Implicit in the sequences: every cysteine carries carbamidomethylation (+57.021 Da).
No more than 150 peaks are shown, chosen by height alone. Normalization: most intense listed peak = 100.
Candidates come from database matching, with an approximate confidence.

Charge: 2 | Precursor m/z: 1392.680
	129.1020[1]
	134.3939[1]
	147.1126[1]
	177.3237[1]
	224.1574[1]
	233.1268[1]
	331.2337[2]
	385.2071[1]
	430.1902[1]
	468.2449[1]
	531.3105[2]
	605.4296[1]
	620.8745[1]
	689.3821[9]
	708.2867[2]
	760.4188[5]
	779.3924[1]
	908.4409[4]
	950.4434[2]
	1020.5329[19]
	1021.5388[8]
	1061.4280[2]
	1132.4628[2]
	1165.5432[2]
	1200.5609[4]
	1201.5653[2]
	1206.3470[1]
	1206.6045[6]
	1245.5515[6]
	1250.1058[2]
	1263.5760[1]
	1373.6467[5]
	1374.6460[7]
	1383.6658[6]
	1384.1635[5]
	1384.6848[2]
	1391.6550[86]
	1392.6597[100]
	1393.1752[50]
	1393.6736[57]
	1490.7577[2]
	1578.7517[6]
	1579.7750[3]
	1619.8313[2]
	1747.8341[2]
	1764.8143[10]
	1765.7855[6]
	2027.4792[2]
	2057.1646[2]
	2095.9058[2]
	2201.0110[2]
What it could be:
- GVEVTVGHEQEEGGK(ac)WPYAGTAEAIK	99%
PTMs: acetylation on K15 | Calculated mass: 2783.3402 Da | Explained intensity: 22% | Bond coverage: 13 of 25 | Taxon: Homo sapiens | Neutral mass: 2783.345 Da | Order taken from the database: G1-E3, T5-H8, Q10-E11, G13-K15, P17-Y18, G20-T21, A22-E23, A24-I25
Fragment matches:
129.1020  a2
147.1126  y1
331.2337  y3
385.2071  b4
468.2449  b5-H2O
531.3105  y5
689.3821  y7
760.4188  y8
779.3924  b8
908.4409  b9
1020.5329  y10
1021.5388  y10 isotope
1165.5432  b11
1200.5609  y22++
1206.6045  y11
1250.1058  y23++
1383.6658  precursor-H2O++
1384.1635  precursor-H2O++ isotope
1490.7577  y14
1578.7517  b15
1764.8143  b16

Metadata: The analysed material came from Homo sapiens. Protease used: trypsin. How were the ions fragmented? By HCD.